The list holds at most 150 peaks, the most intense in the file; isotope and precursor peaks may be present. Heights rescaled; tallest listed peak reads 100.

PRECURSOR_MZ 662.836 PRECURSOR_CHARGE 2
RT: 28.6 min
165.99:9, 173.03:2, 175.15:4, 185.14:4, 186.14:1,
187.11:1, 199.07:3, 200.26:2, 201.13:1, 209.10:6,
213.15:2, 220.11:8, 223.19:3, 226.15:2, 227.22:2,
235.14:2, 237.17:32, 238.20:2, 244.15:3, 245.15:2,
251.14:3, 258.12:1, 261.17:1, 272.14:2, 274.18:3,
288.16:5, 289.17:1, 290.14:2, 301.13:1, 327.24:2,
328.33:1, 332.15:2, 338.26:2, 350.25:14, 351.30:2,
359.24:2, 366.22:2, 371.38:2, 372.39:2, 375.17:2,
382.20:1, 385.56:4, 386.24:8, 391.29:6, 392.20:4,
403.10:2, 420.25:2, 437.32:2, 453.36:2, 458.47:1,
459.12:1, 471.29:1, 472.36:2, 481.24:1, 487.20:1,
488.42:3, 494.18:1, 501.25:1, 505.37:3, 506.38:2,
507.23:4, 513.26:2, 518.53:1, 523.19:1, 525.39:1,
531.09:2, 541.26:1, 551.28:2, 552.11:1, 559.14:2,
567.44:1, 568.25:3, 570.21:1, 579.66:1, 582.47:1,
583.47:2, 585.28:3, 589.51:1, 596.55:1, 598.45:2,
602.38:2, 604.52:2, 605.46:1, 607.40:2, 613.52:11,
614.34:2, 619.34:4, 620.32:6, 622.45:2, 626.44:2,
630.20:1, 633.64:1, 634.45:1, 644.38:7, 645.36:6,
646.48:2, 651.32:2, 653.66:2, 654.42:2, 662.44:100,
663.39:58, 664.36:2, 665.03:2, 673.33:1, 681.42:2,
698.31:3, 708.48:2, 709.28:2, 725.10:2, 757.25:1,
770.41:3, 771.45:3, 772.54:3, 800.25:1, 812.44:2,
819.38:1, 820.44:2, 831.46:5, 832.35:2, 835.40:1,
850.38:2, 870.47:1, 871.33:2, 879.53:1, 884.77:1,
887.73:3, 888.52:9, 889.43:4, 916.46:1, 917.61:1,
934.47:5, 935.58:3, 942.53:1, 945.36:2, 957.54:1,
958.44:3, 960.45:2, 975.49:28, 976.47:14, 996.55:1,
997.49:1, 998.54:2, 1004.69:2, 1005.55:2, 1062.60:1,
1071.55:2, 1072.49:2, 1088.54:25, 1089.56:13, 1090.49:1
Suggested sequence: VHISGPDNNPFK
Certainty: 0.99
PTMs: none
Bond coverage: 8 of 11
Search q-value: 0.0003
Assignments:
m/z 209.10: a2
m/z 237.17: b2
m/z 350.25: b3
m/z 351.30: b3 13C
m/z 391.29: y3
m/z 437.32: b4
m/z 488.42: y9^2
m/z 505.37: y4
m/z 613.52: y11^2
m/z 619.34: y5
m/z 820.44: b8
m/z 831.46: y7
m/z 832.35: y7 13C
m/z 870.47: y8-18
m/z 888.52: y8
m/z 889.43: y8 13C
m/z 916.46: b9-18
m/z 934.47: b9
m/z 935.58: b9 13C
m/z 958.44: y9-17
m/z 975.49: y9
m/z 976.47: y9 13C
m/z 1071.55: y10-17
m/z 1072.49: y10-17 13C
m/z 1088.54: y10
m/z 1089.56: y10 13C

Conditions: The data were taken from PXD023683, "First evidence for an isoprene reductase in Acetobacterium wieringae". Digestion was done with trypsin. Instrument: Orbitrap Fusion Lumos, HCD. Expect fragment mass errors of up to 0.5 m/z.